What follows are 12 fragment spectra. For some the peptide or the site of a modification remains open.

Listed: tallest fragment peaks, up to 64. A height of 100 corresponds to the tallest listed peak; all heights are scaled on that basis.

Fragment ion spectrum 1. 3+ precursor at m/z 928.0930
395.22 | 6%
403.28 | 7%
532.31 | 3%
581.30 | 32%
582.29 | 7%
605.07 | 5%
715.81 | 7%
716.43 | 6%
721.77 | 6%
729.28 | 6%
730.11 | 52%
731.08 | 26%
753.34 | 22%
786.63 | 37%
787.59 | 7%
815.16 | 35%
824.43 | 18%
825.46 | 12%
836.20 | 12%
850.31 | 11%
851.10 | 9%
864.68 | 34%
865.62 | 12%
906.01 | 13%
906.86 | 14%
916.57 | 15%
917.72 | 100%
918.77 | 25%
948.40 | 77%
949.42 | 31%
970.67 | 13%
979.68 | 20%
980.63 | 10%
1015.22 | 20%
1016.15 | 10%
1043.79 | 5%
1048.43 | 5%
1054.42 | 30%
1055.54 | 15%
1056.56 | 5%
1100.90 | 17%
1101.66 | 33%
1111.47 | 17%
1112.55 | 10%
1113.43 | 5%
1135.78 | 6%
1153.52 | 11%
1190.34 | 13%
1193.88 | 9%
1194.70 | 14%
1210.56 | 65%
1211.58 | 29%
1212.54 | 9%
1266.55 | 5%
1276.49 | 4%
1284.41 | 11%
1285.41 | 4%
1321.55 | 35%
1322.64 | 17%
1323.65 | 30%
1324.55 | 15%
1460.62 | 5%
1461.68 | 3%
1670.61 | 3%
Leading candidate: RMDELGMDYPLHLGVTEAGDGEYGR picked at isotope +1, probability 0.99
Modified residues: none
Molecular formula: C118H181N33O41S2
Intensity explained: 77%
Fragment annotation: 395.22 y3; 581.30 y5; 753.34 y7; 824.43 y8; 1054.42 y10; 1153.52 y11; 1210.56 y12; 1323.65 y13; 1460.62 y14; 836.20 y16²⁺; 917.72 y17²⁺; 1190.34 y22²⁺; 403.28 b3; 532.31 b4; 948.40 b8; 1111.47 b9; 1321.55 b11; 730.11 b12²⁺; 786.63 b13²⁺; 815.16 b14²⁺; 864.68 b15²⁺; 979.68 b17²⁺; 1015.22 b18²⁺; 1043.79 b19²⁺; 1100.90 b20²⁺; 1193.88 b22²⁺; 906.01 b16-H2O²⁺; 970.67 b17-H2O²⁺; 1266.55 b23-H2O²⁺; 582.29 y5 M+1; 825.46 y8 M+1; 949.42 b8 M+1; 1055.54 y10 M+1; 1112.55 b9 M+1; 1211.58 y12 M+1; 1322.64 b11 M+1; 1324.55 y13 M+1; 1461.68 y14 M+1

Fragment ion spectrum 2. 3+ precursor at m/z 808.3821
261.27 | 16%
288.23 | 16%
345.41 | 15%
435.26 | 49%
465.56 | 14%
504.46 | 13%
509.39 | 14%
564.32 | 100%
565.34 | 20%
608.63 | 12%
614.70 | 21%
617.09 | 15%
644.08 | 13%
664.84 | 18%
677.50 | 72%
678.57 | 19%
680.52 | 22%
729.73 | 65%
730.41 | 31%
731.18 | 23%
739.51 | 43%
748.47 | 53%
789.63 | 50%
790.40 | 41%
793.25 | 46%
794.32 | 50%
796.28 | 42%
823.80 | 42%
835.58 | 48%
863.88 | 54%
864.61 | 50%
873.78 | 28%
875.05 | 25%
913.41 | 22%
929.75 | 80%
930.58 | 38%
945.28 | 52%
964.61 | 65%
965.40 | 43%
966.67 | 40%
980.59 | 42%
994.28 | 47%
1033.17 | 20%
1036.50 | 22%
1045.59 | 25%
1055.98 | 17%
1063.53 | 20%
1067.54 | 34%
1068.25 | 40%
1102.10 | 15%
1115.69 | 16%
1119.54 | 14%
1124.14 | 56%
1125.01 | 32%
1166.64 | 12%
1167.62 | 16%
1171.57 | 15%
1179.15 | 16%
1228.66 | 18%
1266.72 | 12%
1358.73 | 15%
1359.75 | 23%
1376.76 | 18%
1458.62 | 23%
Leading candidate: M(+15.99)LFTYGDTPEGMVESALEFIR picked at isotope +1, probability 0.99
Modified residues: oxidation on M1
Molecular formula: C108H164N24O35S2
Intensity explained: 54%
Fragment annotation: 288.23 y2; 435.26 y3; 564.32 y4; 677.50 y5; 748.47 y6; 835.58 y7; 964.61 y8; 1063.53 y9; 739.51 y13²⁺; 261.27 b2; 509.39 b4; 945.28 b8; 1171.57 b10; 1228.66 b11; 614.70 b11²⁺; 1359.75 b12; 680.52 b12²⁺; 1458.62 b13; 729.73 b13²⁺; 794.32 b14²⁺; 873.78 b16²⁺; 929.75 b17²⁺; 994.28 b18²⁺; 1068.25 b19²⁺; 1045.59 y9-H2O; 864.61 b16-H2O²⁺; 1115.69 b20-H2O²⁺; 565.34 y4 M+1; 678.57 y5 M+1

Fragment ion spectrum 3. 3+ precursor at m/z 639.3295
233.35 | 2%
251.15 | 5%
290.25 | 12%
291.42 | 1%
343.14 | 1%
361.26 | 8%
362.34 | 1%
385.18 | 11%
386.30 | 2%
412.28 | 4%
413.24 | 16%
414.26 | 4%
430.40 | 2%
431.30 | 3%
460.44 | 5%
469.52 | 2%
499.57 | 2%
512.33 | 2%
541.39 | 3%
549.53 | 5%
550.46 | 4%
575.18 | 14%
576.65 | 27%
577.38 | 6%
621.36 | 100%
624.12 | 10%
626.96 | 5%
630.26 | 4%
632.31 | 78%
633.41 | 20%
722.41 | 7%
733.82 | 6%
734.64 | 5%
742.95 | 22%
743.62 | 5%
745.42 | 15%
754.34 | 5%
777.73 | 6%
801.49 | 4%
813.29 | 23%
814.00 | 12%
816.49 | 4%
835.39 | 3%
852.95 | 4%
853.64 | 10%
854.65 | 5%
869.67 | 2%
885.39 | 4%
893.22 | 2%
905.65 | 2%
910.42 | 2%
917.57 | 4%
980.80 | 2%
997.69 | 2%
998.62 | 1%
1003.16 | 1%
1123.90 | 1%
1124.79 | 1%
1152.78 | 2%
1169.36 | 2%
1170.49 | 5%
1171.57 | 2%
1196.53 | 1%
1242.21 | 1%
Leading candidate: ESDVPIIMLTALGDVADR picked at isotope +1, probability 0.90
Modified residues: none
Molecular formula: C82H139N21O29S
Intensity explained: 51%
Fragment annotation: 290.25 y2; 361.26 y3; 460.44 y4; 575.18 y5; 632.31 y6; 745.42 y7; 816.49 y8; 917.57 y9; 742.95 y14²⁺; 431.30 b4; 754.34 b7; 885.39 b8; 1170.49 b11; 813.29 b16²⁺; 413.24 b4-H2O; 541.39 b10-H2O²⁺; 576.65 b11-H2O²⁺; 362.34 y3 M+1; 414.26 b4-H2O M+1; 633.41 y6 M+1; 1171.57 b11 M+1

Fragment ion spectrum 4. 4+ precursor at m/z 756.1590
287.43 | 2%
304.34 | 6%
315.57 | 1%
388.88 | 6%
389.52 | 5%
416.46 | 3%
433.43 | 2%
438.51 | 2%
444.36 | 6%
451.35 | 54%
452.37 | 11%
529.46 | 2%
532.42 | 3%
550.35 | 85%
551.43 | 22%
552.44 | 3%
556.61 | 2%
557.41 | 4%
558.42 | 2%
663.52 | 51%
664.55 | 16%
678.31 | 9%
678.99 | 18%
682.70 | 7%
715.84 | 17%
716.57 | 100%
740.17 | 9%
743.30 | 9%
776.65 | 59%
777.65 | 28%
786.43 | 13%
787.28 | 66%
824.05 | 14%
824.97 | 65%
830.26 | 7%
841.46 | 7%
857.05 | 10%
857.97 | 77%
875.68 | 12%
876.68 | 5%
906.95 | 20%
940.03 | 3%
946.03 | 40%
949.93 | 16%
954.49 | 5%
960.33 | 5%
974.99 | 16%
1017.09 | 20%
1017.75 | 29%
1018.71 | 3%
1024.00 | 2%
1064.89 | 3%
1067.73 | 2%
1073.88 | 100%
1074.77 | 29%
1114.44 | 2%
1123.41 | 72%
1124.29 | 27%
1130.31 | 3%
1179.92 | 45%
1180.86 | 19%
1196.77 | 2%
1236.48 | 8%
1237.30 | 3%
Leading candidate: VSGGAVLHIDEGDLVQRGDNLVLLVFER picked at isotope +1, probability 0.70 or VSGGAVLHIDEGDLVQRGDN(+0.98)LVLLVFER, probability 0.10 or VSGGAVLHIDEGDLVQ(+0.98)RGDNLVLLVFER, probability 0.05
The 1 Da shift has two readings: isotope or deamidation.
Fragment annotation, assuming the first: 304.34 y2; 451.35 y3; 550.35 y4; 663.52 y5; 776.65 y6; 388.88 y6²⁺; 875.68 y7; 438.51 y7²⁺; 974.99 y27³⁺; 682.70 b14²⁺; 960.33 b19²⁺; 1017.09 b20²⁺; 1073.88 b21²⁺; 1123.41 b22²⁺; 1179.92 b23²⁺; 1236.48 b24²⁺; 857.97 b25³⁺; 906.95 b26³⁺; 949.93 b27³⁺; 532.42 y4-H2O; 1064.89 b21-H2O²⁺; 452.37 y3 M+1; 551.43 y4 M+1; 664.55 y5 M+1; 777.65 y6 M+1; 876.68 y7 M+1

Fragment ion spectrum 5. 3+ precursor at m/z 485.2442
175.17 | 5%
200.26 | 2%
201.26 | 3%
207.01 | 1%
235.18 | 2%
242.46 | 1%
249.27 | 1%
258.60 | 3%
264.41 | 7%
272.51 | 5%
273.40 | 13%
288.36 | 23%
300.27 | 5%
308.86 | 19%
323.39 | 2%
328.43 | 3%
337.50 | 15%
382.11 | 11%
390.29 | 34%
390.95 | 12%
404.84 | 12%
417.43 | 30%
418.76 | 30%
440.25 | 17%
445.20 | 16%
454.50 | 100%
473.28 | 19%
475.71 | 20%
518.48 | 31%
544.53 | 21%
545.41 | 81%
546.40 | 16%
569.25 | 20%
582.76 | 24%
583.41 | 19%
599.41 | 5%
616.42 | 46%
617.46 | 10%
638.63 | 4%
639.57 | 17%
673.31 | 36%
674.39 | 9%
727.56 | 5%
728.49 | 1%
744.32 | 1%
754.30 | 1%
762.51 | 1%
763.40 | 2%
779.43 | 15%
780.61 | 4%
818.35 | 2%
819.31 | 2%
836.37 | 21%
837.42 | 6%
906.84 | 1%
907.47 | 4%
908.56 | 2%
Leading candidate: SGKEAAEYAQELR picked at isotope +2, probability 0.99
Modified residues: none
Molecular formula: C61H98N18O23
Intensity explained: 77%
Fragment annotation: 175.17 y1; 288.36 y2; 417.43 y3; 545.41 y4; 616.42 y5; 308.86 y5²⁺; 779.43 y6; 390.29 y6²⁺; 473.28 b5; 544.53 b6; 673.31 b7; 337.50 b7²⁺; 836.37 b8; 418.76 b8²⁺; 907.47 b9; 454.50 b9²⁺; 518.48 b10²⁺; 582.76 b11²⁺; 639.57 b12²⁺; 599.41 y5-NH3; 328.43 b7-H2O²⁺; 546.40 y4 M+1; 617.46 y5 M+1; 674.39 b7 M+1; 780.61 y6 M+1; 837.42 b8 M+1

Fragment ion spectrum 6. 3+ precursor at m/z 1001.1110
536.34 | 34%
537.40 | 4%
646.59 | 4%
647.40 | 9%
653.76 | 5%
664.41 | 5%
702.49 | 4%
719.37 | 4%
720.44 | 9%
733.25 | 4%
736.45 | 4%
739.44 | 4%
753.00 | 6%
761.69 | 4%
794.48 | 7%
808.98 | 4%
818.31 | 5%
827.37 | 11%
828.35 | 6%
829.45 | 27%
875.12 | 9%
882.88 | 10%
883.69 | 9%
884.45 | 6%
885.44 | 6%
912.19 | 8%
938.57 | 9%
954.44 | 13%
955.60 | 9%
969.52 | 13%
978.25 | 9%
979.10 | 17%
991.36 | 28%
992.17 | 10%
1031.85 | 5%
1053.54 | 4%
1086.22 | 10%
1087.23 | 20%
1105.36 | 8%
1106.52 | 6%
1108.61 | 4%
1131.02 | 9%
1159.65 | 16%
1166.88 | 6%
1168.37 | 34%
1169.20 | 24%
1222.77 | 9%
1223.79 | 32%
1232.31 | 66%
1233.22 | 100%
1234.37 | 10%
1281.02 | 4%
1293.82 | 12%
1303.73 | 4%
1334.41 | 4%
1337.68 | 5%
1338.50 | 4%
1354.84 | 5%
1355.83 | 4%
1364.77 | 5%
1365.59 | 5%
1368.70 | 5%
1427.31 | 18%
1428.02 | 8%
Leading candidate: TRVEADC(+57.02)TIEDTMIMGADYYQPYEK picked at isotope +2, probability 0.90
Modified residues: carbamidomethylation on C7
Molecular formula: C128H195N31O46S3
Intensity explained: 35%
Fragment annotation: 536.34 y4; 664.41 y5; 827.37 y6; 1105.36 y8; 739.44 y12²⁺; 818.31 b14²⁺; 1087.23 b19²⁺; 1168.37 b20²⁺; 1232.31 b21²⁺; 1281.02 b22²⁺; 1427.31 b24²⁺; 875.12 b15-H2O²⁺; 1223.79 b21-H2O²⁺; 537.40 y4 M+1; 828.35 y6 M+1; 1106.52 y8 M+1

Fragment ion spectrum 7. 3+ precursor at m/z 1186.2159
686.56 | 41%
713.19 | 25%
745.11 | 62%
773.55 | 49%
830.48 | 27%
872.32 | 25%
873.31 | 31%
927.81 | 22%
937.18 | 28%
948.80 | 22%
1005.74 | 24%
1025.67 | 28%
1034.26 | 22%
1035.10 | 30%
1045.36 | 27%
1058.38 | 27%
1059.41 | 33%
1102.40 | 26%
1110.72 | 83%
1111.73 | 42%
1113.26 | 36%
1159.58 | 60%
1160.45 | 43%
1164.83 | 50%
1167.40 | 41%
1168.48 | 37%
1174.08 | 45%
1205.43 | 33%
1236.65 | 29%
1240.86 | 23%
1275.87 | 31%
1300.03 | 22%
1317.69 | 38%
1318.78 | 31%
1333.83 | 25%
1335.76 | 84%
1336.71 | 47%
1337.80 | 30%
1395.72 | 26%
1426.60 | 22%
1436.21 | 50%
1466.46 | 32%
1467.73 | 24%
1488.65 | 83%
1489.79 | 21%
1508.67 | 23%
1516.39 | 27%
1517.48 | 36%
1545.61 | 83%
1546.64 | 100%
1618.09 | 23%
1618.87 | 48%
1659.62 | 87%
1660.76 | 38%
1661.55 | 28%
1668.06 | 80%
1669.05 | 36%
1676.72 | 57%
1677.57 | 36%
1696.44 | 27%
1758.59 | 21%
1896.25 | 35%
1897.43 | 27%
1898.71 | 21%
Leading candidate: EATNHLTGLDIAVMGC(+57.02)IVNGPGEM(+15.99)ADADYGYVGK picked at isotope +2, probability 0.85
Modified residues: carbamidomethylation on C16 and oxidation on M24
Molecular formula: C151H236N40O53S3
Intensity explained: 45%
Fragment annotation: 686.56 y6; 872.32 y8; 1058.38 y10; 1205.43 y11; 1488.65 y14; 745.11 y14²⁺; 1545.61 y15; 773.55 y15²⁺; 1659.62 y16; 830.48 y16²⁺; 1758.59 y17; 1045.36 y20²⁺; 1110.72 y21²⁺; 1236.65 b12; 1335.76 b13; 948.80 b18²⁺; 1005.74 b19²⁺; 1034.26 b20²⁺; 1676.72 b32²⁺; 1426.60 b28-H2O²⁺ or b28-NH3²⁺; 1336.71 b13 M+1; 1489.79 y14 M+1; 1546.64 y15 M+1; 1660.76 y16 M+1

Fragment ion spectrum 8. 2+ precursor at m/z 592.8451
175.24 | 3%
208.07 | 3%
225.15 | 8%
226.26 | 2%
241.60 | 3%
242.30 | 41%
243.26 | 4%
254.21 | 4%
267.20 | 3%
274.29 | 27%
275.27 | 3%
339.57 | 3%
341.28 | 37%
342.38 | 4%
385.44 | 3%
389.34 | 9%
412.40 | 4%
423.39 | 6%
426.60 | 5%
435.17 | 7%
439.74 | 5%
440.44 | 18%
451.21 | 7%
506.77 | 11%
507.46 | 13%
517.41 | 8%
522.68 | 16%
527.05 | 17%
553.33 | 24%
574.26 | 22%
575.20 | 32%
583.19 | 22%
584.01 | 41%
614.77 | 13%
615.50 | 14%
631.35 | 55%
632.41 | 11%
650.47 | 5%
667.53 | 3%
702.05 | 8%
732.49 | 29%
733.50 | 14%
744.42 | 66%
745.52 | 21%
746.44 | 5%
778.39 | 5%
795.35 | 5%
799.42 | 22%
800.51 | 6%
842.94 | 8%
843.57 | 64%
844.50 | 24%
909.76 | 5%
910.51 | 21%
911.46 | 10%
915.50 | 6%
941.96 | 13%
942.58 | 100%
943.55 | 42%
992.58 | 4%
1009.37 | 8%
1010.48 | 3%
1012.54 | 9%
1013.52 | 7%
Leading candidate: LQVVLNQDVR picked at isotope +1, probability 0.99
Modified residues: none
Molecular formula: C51H90N16O16
Intensity explained: 63%
Fragment annotation: 175.24 y1; 274.29 y2; 389.34 y3; 517.41 y4; 631.35 y5; 744.42 y6; 843.57 y7; 942.58 y8; 242.30 b2; 341.28 b3; 440.44 b4; 553.33 b5; 667.53 b6; 910.51 b8; 225.15 b2-NH3; 423.39 b4-NH3; 650.47 b6-NH3; 778.39 b7-NH3; 992.58 b9-NH3; 412.40 a4; 583.19 precursor-H2O²⁺; 632.41 y5 M+1; 745.52 y6 M+1; 844.50 y7 M+1; 911.46 b8 M+1; 943.55 y8 M+1

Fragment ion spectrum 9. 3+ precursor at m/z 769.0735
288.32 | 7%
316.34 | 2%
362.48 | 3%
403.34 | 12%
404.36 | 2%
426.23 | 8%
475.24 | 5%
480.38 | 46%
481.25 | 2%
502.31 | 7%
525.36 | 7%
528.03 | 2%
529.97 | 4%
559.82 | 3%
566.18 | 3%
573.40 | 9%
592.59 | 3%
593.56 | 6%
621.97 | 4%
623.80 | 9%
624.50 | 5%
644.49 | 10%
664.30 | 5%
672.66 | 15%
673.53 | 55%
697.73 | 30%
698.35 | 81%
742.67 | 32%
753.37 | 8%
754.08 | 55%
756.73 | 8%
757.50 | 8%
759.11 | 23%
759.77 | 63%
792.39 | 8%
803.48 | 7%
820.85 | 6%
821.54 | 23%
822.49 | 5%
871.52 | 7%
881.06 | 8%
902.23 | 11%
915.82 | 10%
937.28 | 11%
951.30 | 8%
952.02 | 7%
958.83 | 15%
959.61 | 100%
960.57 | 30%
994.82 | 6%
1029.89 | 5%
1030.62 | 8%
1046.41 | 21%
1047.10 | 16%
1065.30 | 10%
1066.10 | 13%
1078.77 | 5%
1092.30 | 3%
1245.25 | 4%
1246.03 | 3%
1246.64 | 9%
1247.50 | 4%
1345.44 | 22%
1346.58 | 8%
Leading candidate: TIFISC(+57.02)VPAEQVPFAAAVDIR picked at isotope +1, probability 0.99
Modified residues: carbamidomethylation on C6
Molecular formula: C105H166N26O30S
Intensity explained: 43%
Fragment annotation: 288.32 y2; 403.34 y3; 502.31 y4; 573.40 y5; 644.49 y6; 959.61 y9; 480.38 y9²⁺; 529.97 y10²⁺; 742.67 y14²⁺; 915.82 y17²⁺; 475.24 b4; 821.54 b7; 559.82 b10²⁺; 1246.64 b11; 623.80 b11²⁺; 673.53 b12²⁺; 902.23 b17²⁺; 803.48 b7-H2O; 404.36 y3 M+1; 822.49 b7 M+1; 960.57 y9 M+1; 1247.50 b11 M+1

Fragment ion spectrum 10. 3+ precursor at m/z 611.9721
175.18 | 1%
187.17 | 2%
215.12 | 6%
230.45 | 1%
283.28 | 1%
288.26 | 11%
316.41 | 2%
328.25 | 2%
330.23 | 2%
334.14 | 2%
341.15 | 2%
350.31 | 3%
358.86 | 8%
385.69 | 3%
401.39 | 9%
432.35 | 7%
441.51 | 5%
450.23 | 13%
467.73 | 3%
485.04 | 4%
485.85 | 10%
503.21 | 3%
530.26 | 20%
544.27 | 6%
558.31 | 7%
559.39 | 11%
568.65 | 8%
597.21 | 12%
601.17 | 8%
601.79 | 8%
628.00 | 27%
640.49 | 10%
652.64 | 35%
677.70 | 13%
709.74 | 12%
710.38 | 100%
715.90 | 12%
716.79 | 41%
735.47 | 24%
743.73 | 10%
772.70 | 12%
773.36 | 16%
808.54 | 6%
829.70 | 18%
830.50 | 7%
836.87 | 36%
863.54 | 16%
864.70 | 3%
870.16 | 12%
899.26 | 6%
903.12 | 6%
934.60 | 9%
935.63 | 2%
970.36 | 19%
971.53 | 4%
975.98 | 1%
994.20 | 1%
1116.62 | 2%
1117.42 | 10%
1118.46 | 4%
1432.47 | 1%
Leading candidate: FPQADNPEAFWELLR picked at isotope +1, probability 0.99
Modified residues: none
Molecular formula: C86H121N21O24
Intensity explained: 43%
Fragment annotation: 175.18 y1; 288.26 y2; 401.39 y3; 530.26 y4; 358.86 y5²⁺; 863.54 y6; 432.35 y6²⁺; 934.60 y7; 467.73 y7²⁺; 385.69 b7²⁺; 899.26 b8; 450.23 b8²⁺; 970.36 b9; 485.85 b9²⁺; 1117.42 b10; 652.64 b11²⁺; 716.79 b12²⁺; 773.36 b13²⁺; 829.70 b14²⁺; 441.51 b8-H2O²⁺; 559.39 b5 or b10²⁺; 864.70 y6 M+1; 935.63 y7 M+1; 971.53 b9 M+1; 1118.46 b10 M+1

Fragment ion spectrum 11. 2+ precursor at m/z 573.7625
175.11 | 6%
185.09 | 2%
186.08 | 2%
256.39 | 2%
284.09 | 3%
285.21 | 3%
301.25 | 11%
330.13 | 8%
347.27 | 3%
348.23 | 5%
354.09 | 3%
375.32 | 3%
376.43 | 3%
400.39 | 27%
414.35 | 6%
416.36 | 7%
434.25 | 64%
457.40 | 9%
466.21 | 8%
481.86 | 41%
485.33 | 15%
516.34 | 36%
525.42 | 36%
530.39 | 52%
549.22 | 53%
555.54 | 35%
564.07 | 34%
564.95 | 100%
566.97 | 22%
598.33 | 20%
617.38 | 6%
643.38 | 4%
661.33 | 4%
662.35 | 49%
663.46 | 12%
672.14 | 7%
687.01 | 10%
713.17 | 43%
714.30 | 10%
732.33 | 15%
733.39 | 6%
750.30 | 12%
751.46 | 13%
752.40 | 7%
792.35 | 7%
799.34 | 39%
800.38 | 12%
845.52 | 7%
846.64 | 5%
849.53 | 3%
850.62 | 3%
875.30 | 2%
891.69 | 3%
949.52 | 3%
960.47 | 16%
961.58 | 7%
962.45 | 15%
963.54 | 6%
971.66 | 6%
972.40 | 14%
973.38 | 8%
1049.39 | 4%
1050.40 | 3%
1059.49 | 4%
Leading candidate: PSYHIDSGDR, probability 0.99
Modified residues: none
Molecular formula: C48H71N15O18
Intensity explained: 54%
Fragment annotation: 175.11 y1; 347.27 y3; 434.25 y4; 549.22 y5; 662.35 y6; 799.34 y7; 400.39 y7²⁺; 962.45 y8; 481.86 y8²⁺; 1049.39 y9; 525.42 y9²⁺; 185.09 b2; 348.23 b3; 485.33 b4; 598.33 b5; 800.38 b7; 972.40 b9; 564.95 precursor-H2O²⁺; 663.46 y6 M+1; 963.54 y8 M+1; 973.38 b9 M+1; 1050.40 y9 M+1

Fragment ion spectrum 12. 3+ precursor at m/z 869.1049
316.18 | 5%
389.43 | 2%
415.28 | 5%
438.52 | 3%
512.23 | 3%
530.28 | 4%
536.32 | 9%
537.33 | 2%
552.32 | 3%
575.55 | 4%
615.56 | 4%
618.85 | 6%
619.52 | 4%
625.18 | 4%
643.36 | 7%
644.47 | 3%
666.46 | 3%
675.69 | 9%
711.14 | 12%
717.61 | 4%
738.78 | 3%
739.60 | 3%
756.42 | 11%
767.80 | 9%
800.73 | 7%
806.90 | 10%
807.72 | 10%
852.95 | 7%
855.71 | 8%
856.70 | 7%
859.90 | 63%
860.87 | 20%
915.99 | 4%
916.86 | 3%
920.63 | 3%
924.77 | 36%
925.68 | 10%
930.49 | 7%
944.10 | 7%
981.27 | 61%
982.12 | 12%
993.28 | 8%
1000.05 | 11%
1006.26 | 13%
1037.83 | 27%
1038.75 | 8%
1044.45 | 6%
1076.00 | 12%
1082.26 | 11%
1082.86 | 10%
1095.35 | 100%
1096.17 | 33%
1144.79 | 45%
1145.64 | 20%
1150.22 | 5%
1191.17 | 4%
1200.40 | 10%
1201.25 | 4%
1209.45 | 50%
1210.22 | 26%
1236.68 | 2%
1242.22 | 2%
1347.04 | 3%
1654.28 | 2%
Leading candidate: GEEVDLLQWIALSDRLNDYPKE picked at isotope +2, probability 0.65 or GEEVDLLQWIALSDRLN(+0.98)DYPKE picked at isotope +1, probability 0.35
The 1 Da shift has two readings: isotope or deamidation.
Fragment annotation, assuming the first: 536.32 y4; 575.55 y9²⁺; 711.14 y12²⁺; 767.80 y13²⁺; 924.77 y15²⁺; 981.27 y16²⁺; 1037.83 y17²⁺; 1095.35 y18²⁺; 1144.79 y19²⁺; 1209.45 y20²⁺; 806.90 y20³⁺; 316.18 b3; 415.28 b4; 530.28 b5; 643.36 b6; 756.42 b7; 666.46 y11-H2O²⁺; 1200.40 y20-H2O²⁺; 675.69 y11²⁺ or b12-H2O²⁺; 537.33 y4 M+1; 644.47 b6 M+1

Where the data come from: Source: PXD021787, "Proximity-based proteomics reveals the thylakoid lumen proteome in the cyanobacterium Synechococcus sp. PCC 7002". Species listed for the study: Synechococcus sp. and Picosynechococcus sp. PCC 7002. APEX2 proximity labelling was used to map the thylakoid lumen proteome of the cyanobacterium Synechococcus sp. PCC 7002. Biotinylated proteins from cells expressing lumen-targeted PsbU-APEX2 were compared with those from cells expressing cytoplasmic GFP-APEX2 (two independent samples each) by label-free proteomics. The proteins had been digested by trypsin. Instrument = Q Exactive HF-X. Fragments were measured at unit resolution, so match them within 0.5 m/z.